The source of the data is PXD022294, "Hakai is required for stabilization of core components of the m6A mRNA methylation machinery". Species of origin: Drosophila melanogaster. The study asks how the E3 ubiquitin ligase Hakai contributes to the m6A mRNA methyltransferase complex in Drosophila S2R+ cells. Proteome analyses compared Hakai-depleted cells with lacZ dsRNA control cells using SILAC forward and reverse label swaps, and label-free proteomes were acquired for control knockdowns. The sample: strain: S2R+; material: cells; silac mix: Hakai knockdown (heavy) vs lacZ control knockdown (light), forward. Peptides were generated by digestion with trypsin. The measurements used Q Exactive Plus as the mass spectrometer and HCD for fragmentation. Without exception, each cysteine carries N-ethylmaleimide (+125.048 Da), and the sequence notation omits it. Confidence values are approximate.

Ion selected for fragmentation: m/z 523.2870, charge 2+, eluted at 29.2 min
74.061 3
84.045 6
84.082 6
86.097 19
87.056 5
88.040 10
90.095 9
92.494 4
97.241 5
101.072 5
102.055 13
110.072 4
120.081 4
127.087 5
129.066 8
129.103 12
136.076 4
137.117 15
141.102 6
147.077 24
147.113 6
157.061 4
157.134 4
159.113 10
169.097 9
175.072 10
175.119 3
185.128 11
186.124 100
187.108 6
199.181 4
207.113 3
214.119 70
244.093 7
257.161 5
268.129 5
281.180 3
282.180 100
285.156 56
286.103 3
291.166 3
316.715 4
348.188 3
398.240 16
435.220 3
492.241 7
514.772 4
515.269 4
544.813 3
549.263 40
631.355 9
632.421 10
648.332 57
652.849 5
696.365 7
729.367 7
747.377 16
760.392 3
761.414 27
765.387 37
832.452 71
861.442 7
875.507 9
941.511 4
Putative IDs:
#1 NVAIVGGSGSGK (firm)
Precursor mass error: +2.9 ppm; Explained intensity: 57%; Neutral mass: 1044.559 Da; Residues the ladder does not order: N1-V2, S10-G11
Assigned peaks:
- 84.082: immonium K-NH3
- 86.097: immonium L/I
- 87.056: a1
- 129.103: y1-H2O
- 147.113: y1
- 157.134: AI-CO internal
- 185.128: AI internal
- 186.124: a2
- 187.108: y2-NH3
- 214.119: b2
- 257.161: a3
- 268.129: b3-NH3
- 285.156: b3
- 291.166: y3
- 348.188: y4
- 398.240: b4
- 435.220: y5
- 492.241: y6
- 514.772: precursor-NH3++
- 549.263: y7
- 648.332: y8
- 761.414: y9
- 832.452: y10